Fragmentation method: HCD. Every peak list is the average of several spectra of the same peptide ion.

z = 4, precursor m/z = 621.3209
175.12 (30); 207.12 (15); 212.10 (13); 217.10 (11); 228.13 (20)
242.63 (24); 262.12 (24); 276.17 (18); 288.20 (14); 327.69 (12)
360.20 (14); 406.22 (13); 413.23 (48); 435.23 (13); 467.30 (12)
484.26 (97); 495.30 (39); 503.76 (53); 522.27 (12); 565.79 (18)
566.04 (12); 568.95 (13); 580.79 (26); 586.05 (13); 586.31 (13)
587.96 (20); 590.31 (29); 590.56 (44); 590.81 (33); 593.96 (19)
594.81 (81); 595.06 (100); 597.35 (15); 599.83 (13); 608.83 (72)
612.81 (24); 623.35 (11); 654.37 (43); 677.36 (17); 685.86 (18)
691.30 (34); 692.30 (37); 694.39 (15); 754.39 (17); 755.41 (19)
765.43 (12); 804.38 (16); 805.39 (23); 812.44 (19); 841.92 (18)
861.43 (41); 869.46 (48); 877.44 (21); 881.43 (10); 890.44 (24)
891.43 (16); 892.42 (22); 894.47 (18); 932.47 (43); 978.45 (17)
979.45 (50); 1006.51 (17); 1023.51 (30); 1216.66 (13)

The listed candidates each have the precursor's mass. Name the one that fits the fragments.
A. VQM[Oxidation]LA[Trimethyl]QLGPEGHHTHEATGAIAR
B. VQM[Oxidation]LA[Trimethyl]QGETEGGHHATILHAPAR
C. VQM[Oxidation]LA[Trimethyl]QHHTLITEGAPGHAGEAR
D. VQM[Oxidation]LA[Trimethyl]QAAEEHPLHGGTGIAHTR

The answer is VQM[Oxidation]LA[Trimethyl]QAAEEHPLHGGTGIAHTR, option D.

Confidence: 99%
Fragment ions:
175.12 y1
207.12 y3^2
228.13 b2
242.63 y4^2
276.17 y2
327.69 y6^2
406.22 y12^3
413.23 y3
435.23 y9^2
484.26 y4
503.76 y10^2
597.35 y5
599.83 y12-H2O^2
608.83 y12^2
654.37 y6
677.36 y13^2
755.41 y7
812.44 y8
841.92 y16^2
869.46 y9
877.44 y17^2
932.47 y18-H2O^2
1006.51 y10
1216.66 y12